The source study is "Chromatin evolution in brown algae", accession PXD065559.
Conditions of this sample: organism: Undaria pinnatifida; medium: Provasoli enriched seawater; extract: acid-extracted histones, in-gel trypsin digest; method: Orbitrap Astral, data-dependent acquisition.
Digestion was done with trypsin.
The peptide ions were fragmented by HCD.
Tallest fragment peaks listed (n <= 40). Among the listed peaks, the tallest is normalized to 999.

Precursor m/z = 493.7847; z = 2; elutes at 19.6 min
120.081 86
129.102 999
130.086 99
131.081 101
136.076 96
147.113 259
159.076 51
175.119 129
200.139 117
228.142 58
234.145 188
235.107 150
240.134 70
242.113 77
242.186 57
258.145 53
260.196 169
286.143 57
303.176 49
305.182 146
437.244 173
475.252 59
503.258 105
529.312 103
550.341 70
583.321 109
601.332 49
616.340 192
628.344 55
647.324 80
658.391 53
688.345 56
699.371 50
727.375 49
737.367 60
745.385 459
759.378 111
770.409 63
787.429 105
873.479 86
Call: IKELAEGAR (99%)
Modified residues: none | Matched intensity: 29% | Observed mass: 985.555 Da
Peaks accounted for:
175.119: y1
303.176: y3
503.258: y5
616.340: y6
745.385: y7
873.479: y8
437.244: y8++
242.186: b2
727.375: y7-H2O
234.145: b4-NH3++